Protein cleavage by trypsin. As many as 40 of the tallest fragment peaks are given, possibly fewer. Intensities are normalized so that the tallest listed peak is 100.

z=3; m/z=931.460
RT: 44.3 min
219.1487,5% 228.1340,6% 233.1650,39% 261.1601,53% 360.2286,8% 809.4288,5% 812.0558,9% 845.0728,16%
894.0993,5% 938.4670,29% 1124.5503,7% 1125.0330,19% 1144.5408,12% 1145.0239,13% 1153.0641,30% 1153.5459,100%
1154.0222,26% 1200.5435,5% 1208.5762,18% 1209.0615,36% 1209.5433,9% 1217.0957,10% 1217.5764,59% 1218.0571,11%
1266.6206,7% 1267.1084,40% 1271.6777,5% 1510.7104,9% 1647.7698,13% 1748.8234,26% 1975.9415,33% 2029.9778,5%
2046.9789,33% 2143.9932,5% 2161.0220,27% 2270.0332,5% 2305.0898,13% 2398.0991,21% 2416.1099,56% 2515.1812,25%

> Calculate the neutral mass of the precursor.
It is 2791.358 Da, since (m/z − 1.00728) × 3 gives that value.

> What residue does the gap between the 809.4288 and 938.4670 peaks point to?
Taking the difference yields 129.0382, in agreement with glutamate (E), residue mass 129.0426.

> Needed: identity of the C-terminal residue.
Arginine (R).

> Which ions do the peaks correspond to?
y6 809.4288; y7 +E 938.4670; y12 1510.7104; y13 +H 1647.7698; y14 +T 1748.8234; y16 +NI 1975.9415; y17 +A 2046.9789; y18 +N 2161.0220; y19^2+ +S 1124.5503; y20 +G 2305.0898; y20^2+ 1153.0641; y21^2+ +Q 1217.0957; y22^2+ +V 1266.6206; b2 +IF 261.1601; b3 +V 360.2286; y17-NH3 2029.9778; y18-NH3 2143.9932; y20-NH3^2+ 1144.5408; y21-NH3 2416.1099; y21-NH3^2+ 1208.5762; y22-NH3 2515.1812; a2 233.1650; VQ internal 228.1340

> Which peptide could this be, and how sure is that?
1) IFVQGSNANITHTINEDERTEFTR [confident, 99%]